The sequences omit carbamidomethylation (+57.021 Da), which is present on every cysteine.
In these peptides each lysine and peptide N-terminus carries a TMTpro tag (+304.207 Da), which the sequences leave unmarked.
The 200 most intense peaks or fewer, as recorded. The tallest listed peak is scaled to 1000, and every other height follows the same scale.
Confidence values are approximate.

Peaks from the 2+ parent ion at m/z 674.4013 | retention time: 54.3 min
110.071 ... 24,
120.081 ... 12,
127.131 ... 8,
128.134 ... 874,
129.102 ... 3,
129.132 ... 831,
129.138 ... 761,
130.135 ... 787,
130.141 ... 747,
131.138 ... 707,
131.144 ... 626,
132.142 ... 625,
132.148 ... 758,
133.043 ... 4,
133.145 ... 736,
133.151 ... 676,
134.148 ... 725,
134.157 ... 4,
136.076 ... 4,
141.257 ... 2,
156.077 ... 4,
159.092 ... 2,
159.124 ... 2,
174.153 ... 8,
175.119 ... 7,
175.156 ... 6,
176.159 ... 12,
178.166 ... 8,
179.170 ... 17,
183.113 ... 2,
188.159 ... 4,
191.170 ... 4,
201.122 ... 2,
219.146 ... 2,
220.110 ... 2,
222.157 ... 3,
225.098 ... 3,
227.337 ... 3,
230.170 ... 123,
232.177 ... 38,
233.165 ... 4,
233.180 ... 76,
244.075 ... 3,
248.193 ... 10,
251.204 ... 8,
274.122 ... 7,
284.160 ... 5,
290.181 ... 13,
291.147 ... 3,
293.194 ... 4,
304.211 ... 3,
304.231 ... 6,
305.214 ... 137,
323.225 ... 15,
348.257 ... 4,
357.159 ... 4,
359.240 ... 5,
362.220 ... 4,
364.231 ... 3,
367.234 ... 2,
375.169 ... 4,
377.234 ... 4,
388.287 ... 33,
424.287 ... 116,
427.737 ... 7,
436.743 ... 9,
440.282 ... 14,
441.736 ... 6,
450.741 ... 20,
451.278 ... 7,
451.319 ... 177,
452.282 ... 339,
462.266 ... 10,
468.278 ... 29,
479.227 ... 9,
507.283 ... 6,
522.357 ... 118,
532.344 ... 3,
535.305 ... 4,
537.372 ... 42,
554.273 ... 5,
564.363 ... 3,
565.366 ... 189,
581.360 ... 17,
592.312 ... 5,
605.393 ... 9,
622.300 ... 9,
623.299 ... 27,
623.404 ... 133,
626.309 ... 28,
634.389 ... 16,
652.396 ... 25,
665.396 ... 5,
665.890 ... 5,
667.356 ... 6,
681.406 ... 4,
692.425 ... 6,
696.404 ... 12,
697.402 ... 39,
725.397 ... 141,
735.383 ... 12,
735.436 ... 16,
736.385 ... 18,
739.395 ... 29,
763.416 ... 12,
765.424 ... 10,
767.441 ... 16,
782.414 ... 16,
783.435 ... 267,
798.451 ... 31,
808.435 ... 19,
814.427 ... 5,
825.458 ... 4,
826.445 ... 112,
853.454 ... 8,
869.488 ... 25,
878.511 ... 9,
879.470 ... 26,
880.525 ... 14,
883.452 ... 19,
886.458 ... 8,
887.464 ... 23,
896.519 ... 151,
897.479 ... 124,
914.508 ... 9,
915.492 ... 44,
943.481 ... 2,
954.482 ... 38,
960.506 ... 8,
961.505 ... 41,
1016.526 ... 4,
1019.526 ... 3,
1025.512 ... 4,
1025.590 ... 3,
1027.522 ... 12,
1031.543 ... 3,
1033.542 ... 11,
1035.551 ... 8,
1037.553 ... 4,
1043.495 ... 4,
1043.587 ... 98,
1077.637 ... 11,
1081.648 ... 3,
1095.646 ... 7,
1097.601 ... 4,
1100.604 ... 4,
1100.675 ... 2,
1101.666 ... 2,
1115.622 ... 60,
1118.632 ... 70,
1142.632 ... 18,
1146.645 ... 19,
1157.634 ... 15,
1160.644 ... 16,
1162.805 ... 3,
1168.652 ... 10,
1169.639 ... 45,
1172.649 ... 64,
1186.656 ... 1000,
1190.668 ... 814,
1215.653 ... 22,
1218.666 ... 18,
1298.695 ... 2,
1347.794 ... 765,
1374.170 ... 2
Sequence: FLSGGMK
Assignment confidence: good, 85%
Other candidates: none close
Calculated monoisotopic mass: 1346.7877 Da; Mass error: +0.2 ppm; Cleavages seen: 4 of 6; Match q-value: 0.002; Source protein: Phospholipid-transporting ATPase ABCA3 (Abca3, A0A0G2K1Q8); Location: 664-670; Observed mass: 1346.788 Da; Order not shown by the fragments: G4-M6
Explained peaks: 120.081 = F immonium, 127.131 = tag reporter, 128.134 = tag reporter, 129.132 = tag reporter, 129.138 = tag reporter, 130.135 = tag reporter, 130.141 = tag reporter, 131.138 = tag reporter, 131.144 = tag reporter, 132.142 = tag reporter, 132.148 = tag reporter, 133.145 = tag reporter, 133.151 = tag reporter, 134.148 = tag reporter, 134.157 = tag reporter, 305.214 = intact tag, 424.287 = a1, 451.319 = y1, 452.282 = b1, 537.372 = a2, 565.366 = b2, 634.389 = b3-H2O, 652.396 = b3, 665.396 = prec-H2O++, 696.404 = y4, 765.424 = y5-H2O, 783.435 = y5, 869.488 = a6, 878.511 = y6-H2O, 879.470 = b6-H2O, 896.519 = y6, 897.479 = b6, 1347.794 = prec

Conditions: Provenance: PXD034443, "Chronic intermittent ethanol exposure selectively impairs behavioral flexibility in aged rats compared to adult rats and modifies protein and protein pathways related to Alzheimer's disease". Sample species: Rattus norvegicus. Conditions of this sample: material: hippocampus; time: aged (70 weeks old at start); tmt mix: ethanol gavage and water gavage rats; fraction: 19. Protease for the digest: trypsin. Acquisition was done on Q Exactive HF.